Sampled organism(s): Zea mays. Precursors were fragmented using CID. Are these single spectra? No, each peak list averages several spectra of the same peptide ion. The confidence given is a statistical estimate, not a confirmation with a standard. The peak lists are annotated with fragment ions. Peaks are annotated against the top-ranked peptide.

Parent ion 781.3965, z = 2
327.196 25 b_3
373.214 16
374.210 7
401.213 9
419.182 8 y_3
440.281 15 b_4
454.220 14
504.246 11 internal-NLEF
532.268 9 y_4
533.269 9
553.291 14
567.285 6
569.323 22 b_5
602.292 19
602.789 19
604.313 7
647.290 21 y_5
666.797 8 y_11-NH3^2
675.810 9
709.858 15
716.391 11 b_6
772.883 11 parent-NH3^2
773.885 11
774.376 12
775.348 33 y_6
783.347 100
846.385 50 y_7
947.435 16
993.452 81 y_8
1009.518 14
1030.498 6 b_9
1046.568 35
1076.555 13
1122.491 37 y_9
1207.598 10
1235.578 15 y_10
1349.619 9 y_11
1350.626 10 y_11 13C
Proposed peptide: VLNLEFAQDIEDR (0.99)
Mods: none | Chemical formula: C68H108N18O24 | Monoisotopic mass: 1560.7784 Da | Intensity explained: 52% | Cleavages seen: 9 of 12